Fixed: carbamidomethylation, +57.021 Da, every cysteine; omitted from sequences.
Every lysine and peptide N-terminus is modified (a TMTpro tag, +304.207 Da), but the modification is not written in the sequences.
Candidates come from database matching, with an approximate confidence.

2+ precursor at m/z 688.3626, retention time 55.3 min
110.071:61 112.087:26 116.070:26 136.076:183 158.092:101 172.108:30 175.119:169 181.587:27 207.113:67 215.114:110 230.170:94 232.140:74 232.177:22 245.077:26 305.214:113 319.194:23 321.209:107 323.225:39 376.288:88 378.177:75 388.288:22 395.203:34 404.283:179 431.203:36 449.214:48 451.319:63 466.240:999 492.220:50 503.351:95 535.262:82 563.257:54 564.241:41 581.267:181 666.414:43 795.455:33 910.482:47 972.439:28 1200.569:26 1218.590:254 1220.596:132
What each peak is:
- y1 +R, 175.119
- y2 +G, 232.140
- y3 +Y, 395.203
- y4 +A, 466.240
- y5 +N(deam), 581.267
- y8 +VYE, 972.439
- b1 +V, 404.283
- b2 +V, 503.351
- b3 +Y, 666.414
- b4 +E, 795.455
- b5 +N(deam), 910.482
- y1-17, 158.092
- y2-17, 215.114
- y3-17, 378.177
- y4-17, 449.214
- y5-17, 564.241
- a1, 376.288
- int(EN(deam)), 245.077
- imm R-17, 112.087
- imm Y, 136.076
- intact tag, 305.214
Suggested sequence: VVYEN(deam)AYGR
Estimated confidence: almost certain
Runners-up: none close
Monoisotopic mass: 1374.7104 Da | Mass error: +0.2 ppm | Matched intensity: 69% | Protein: Thioredoxin reductase 1, cytoplasmic (Txnrd1, Q9JMH6) | Position in protein: 239-247 | Order taken from the database: none

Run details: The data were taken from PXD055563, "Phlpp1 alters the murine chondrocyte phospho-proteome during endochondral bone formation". Origin (species): Mus musculus. Recorded for this sample: material: chondrocytes; extract: total protein (unenriched); fraction: 08. Digestion: trypsin. Analysis was carried out on Orbitrap Fusion Lumos.